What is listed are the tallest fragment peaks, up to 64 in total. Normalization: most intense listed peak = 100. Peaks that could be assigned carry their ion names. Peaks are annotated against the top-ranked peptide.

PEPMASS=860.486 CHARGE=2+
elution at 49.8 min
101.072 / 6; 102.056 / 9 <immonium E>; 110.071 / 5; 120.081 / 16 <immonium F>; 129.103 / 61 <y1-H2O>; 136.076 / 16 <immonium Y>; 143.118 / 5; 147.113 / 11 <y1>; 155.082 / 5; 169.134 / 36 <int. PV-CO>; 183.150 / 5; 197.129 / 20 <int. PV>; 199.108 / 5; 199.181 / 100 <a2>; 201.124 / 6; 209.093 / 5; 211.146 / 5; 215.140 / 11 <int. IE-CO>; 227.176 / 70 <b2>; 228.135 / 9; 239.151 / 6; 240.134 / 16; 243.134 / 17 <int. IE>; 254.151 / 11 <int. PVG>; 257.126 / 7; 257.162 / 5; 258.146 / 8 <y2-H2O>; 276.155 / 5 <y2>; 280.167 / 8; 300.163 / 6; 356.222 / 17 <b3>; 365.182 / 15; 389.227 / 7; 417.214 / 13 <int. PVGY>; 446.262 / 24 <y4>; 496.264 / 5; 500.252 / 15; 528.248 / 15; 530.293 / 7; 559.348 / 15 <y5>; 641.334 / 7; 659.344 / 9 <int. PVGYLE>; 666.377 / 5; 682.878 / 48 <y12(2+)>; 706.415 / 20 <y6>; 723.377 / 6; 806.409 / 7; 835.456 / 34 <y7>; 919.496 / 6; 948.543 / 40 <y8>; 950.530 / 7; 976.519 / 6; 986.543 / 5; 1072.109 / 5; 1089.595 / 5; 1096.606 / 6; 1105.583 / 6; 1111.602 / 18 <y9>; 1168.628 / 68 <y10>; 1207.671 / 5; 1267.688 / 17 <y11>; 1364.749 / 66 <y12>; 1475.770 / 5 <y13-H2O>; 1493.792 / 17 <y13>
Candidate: IIEPVGYLEFLGLEK
Probability: 99%
Mods: none | Chemical formula: C83H130N16O23 | Intensity explained: 77% | Bond coverage: 12 of 14 | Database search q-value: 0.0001 | Protein match: UDP-N-acetylglucosamine 2-epimerase (wecB, Q6LZC4) | Residues: 264-278 | Taxon: Methanococcus maripaludis | Observed mass: 1718.957 Da

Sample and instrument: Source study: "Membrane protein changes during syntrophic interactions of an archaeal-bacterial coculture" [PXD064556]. Species in the dataset: Nitratidesulfovibrio vulgaris str. Hildenborough and Methanococcus maripaludis S2. Experimental condition: treatment: monoculture; material: whole cells; medium: CCMA medium, anaerobic, 37 °C; time: stationary phase. Proteins were digested with trypsin. Recorded with HCD fragmentation (instrument: Orbitrap Exploris 480).